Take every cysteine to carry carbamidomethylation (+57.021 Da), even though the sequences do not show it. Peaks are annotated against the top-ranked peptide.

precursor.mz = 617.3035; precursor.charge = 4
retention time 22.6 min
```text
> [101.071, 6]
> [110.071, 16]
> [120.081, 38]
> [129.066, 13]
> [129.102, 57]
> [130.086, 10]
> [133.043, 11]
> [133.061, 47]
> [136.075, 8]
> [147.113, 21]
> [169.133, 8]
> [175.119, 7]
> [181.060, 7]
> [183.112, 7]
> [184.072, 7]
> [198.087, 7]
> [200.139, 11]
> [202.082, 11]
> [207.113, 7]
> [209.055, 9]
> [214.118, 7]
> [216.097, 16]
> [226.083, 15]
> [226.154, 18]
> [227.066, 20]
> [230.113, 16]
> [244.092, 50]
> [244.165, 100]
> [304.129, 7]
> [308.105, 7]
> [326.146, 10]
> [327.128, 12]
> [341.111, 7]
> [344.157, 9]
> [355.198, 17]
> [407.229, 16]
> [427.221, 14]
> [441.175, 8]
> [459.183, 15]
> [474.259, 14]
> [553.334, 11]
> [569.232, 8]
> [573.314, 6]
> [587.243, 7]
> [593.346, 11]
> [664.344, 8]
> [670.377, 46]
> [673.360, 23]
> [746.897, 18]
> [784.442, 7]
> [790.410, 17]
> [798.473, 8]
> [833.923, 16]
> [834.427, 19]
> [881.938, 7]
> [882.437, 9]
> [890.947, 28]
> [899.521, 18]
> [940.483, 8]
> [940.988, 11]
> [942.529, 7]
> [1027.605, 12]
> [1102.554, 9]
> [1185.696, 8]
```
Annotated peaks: y1 +K = 147.113, y2 +P = 244.165, y4 +TE = 474.259, y6 +PV = 670.377, y7 +K = 798.473, y8 +T = 899.521, y9 +K = 1027.605, y11 +SA = 1185.696, y11^2 = 593.346, y12^2 +C = 673.360, y13^2 +F = 746.897, y14^2 +S = 790.410, y15^2 +S = 833.923, y16^2 +N = 890.947, y17^2 +V = 940.483, b2 +DQ = 244.092, b4 +NT = 459.183, b5 +Q = 587.243, y1-H2O = 129.102, y1-NH3 = 130.086, y2-H2O = 226.154, y3-H2O = 355.198, y16-H2O^2 = 881.938, y16-NH3^2 = 882.437, b2-H2O = 226.083, b2-NH3 = 227.066, b3-NH3 = 341.111, b4-H2O = 441.175, b5-H2O = 569.232, a2 = 216.097, internal NS-H2O = 184.072, internal AK = 200.139, internal NS = 202.082, internal VN = 214.118, internal TQ = 230.113, internal FC = 308.105, internal QNT-H2O = 326.146, internal QNT = 344.157, internal PVTE = 427.221, imm. Q = 101.071, imm. F = 120.081, imm. C(cam) = 133.043, y15^2 iso1 = 834.427, y17^2 iso1 = 940.988
Likeliest peptide: DQNTQVNSSFCSAKTKPVTEPK
Reliability: almost certain
Next best: -
Modified residues: only the fixed ones
Calculated monoisotopic mass: 2465.1857 Da
Precursor mass error: -0.3 ppm
Bonds covered: 16 of 21
Precursor neutral mass: 2465.185 Da
Residues the ladder does not order: D1-Q2, N3-T4, S12-A13, P17-V18, T19-E20

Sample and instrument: The sample: run type: standard. Method used for fragmentation: HCD. No biological sample was used; the peptides were synthesised.